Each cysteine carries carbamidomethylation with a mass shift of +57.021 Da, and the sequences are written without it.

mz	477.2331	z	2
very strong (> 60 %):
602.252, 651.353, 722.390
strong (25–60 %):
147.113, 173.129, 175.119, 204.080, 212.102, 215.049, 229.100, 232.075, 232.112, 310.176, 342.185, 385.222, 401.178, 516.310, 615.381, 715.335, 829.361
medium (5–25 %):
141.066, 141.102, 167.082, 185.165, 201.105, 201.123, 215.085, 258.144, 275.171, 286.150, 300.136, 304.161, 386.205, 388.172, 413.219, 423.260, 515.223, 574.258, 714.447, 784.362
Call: ACAPMIYK
Reliability: high
Next best: -
Modified residues: only the fixed ones
Chemical formula: C42H68N10O11S2
Calculated mass: 952.4510 Da
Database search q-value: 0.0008
Precursor neutral mass: 952.452 Da
Order not fixed by the main ion series: A1-C2, P4-M5
Explained peaks:
y5: 651.35
y6: 722.39
b2: 232.08
a2: 204.08
y2: 310.18
y1: 147.11
int. PMI: 342.19
y3: 423.26
int. APM: 300.14
int. APMI: 413.22

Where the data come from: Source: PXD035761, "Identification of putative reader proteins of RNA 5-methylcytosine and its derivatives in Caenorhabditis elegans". Source species: Caenorhabditis elegans. Digested with trypsin. Spectra from Q Exactive. Processing: isotope clusters collapsed and converted to charge 1; other peaks left as measured.